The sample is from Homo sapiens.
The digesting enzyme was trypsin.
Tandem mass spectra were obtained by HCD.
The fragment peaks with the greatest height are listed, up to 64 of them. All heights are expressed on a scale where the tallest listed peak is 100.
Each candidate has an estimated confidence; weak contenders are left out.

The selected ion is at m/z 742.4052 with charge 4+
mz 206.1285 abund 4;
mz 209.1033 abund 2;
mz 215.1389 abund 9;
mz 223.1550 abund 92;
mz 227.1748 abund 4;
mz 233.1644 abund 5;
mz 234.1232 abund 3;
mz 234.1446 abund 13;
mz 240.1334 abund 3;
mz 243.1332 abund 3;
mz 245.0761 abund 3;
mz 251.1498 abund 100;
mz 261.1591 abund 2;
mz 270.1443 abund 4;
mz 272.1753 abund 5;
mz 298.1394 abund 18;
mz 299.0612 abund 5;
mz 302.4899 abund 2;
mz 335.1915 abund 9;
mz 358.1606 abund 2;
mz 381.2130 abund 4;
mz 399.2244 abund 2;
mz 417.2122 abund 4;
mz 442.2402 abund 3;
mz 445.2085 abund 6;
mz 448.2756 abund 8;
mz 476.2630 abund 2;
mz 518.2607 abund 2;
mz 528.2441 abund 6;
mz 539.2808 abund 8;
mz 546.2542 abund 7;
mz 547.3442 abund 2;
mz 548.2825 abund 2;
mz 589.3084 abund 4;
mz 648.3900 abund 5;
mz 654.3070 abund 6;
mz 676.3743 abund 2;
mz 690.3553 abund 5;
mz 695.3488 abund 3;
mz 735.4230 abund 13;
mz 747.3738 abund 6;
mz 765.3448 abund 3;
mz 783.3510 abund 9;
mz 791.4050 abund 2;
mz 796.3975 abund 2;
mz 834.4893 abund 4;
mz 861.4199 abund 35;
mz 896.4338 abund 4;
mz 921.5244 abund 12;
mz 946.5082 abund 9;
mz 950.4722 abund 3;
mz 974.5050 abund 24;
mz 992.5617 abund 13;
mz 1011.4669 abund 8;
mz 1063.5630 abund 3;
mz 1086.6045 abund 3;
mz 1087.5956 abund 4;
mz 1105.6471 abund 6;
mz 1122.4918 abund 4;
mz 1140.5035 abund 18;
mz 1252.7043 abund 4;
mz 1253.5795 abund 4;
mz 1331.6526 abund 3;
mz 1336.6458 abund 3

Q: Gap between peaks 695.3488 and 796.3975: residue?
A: The residue matching the gap of 101.0487 is threonine (T), residue mass 101.0477.

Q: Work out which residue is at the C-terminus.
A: Lysine (K)

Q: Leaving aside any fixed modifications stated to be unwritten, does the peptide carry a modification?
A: No, nothing to report.

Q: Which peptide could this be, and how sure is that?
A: {"HLPAEFTPAVHASLDKFLASVSTVLTSK": "99%"}

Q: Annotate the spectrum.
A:
mz,ion
209.1033,int. HA
215.1389,int. LT
223.1550,a2
233.1644,int. FL-CO
234.1446,y2
251.1498,b2
261.1591,int. FL
270.1443,int. TPA
298.1394,int. PAE
335.1915,y3
417.2122,int. FTPA
445.2085,int. PAEF
448.2756,y4
476.2630,int. PAVHA
546.2542,int. PAEFT
547.3442,y5
548.2825,b5
648.3900,y6
695.3488,b6
735.4230,y7
796.3975,b7
834.4893,y8
921.5244,y9
992.5617,y10
1063.5630,b10
1105.6471,y11
1252.7043,y12

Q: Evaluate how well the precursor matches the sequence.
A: The calculated m/z equals 742.4051; accordingly, the error equals +0.1 ppm.

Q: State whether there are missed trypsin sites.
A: 1; cleavage was missed after K16.

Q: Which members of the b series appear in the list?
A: b2, b5, b6, b7 and b10.